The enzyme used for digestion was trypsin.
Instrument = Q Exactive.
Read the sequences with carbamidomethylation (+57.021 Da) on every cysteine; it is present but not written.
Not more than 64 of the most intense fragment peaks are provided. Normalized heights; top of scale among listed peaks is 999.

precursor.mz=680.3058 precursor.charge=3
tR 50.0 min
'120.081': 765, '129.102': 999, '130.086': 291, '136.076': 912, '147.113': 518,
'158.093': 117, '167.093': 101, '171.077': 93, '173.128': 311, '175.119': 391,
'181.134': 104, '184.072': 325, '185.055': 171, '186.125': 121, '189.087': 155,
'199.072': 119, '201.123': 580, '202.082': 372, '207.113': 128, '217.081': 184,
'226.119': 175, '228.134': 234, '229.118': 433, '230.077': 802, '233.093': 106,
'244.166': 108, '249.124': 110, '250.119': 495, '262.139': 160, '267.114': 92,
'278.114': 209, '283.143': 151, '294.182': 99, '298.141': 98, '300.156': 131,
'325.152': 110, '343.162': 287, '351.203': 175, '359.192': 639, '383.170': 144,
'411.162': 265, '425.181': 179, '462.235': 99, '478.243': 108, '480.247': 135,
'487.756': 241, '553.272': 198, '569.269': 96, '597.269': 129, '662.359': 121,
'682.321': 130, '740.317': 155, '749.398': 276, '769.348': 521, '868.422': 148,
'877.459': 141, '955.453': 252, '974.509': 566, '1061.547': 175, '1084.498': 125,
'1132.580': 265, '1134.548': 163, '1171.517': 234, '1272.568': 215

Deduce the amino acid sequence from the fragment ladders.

Precursor m/z 680.3058, charge 3+, neutral mass 2037.896 Da.

y ladder, read from the C-terminal end, beginning with water plus a proton (19.018):
y1 147.113: +128.095 = K
y2 262.139: +115.026 = D
y3 359.192: +97.053 = P
y5 553.272: +194.080 = a gap (could be G + H, in either order)
y6 682.321: +129.049 = E
y7 769.348: +87.027 = S
y8 868.422: +99.074 = V
y9 955.453: +87.031 = S
y10 1084.498: +129.045 = E
y11 1171.517: +87.019 = S
y12 1272.568: +101.051 = T
Last y ion to whole peptide (MH+): 766.33 = an unread stretch

From the N-terminus, the b series, with one proton (1.007) as its origin:
b2 230.077: +229.070 = a gap (could be D + N, in either order)
b3 343.162: +113.085 = L/I

Joining the ladders at b 343.162 and y 1272.568: 424.18 = an unread stretch

These singly charged ions give only part of the sequence: <229.070>L<424.18>TSESVSE<194.080>PDK. Any L could be I.

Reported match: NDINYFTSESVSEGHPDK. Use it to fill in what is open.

ND accounts for the 229.070 gap (calc. 229.070).
NYF accounts for the 424.18 gap (calc. 424.175).
GH accounts for the 194.080 gap (calc. 194.080).
Total: 2037.892 Da calculated, 2037.896 Da from the precursor.

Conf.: high, 99%
Explained peaks: immonium F (120.081); y1-H2O+ (129.102); y1-NH3+ (130.086); immonium Y (136.076); y1+ (147.113); internal-TS-H2O (171.077); internal-TS (189.087); internal-SE-H2O (199.072); internal-DI-CO (201.123); a2+ (202.082); internal-SE (217.081); internal-IN (228.134); internal-DI (229.118); b2+ (230.077); internal-FT (249.124); internal-NY-CO (250.119); y2+ (262.139); internal-NY (278.114); b3-H2O+ (325.152); b3+ (343.162); y3+ (359.192); internal-SEGH (411.162); internal-NYF (425.181); y4-H2O+ (478.243); y5+ (553.272); y6+ (682.321); y7+ (769.348); y8+ (868.422); y9+ (955.453); y10+ (1084.498); y11+ (1171.517); y12+ (1272.568)